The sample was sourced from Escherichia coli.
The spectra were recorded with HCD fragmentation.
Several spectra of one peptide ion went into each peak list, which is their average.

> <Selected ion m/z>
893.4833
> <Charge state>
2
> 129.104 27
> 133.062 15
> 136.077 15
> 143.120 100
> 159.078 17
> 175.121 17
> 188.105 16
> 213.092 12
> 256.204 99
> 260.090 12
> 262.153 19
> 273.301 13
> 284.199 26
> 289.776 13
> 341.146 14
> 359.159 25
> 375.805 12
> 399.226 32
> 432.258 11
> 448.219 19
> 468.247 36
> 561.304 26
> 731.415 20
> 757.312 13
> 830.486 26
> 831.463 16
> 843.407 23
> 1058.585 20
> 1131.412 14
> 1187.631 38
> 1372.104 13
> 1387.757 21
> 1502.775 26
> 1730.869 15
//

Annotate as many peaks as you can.
175.121  y1 +R
262.153  y2 +S
448.219  y4 +GE
561.304  y5 +L
731.415  y7 +AV
830.486  y8 +V
1058.585  y10 +DI
1187.631  y11 +E
1387.757  y13 +SL
1502.775  y14 +D
284.199  b2 +(+57.02)-LL
399.226  b3 +D
843.407  b7
468.247  b4-H2O
143.120  a1
256.204  a2

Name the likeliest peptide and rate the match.
1. (+57.02)-LLDSLEDIVAVLGESR	very high

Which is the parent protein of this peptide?
Ribosomal RNA small subunit methyltransferase I (rsmI, P67087), residues 175 to 190.

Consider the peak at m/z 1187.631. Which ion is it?
The identity of the m/z 1187.631 peak is y11: the last 11 residues (EDIVAVLGESR), charge 1+.

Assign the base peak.
That peak, m/z 143.120, is a1: the first residue (L), charge 1+, minus CO.

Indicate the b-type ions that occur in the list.
b2, b3 and b7.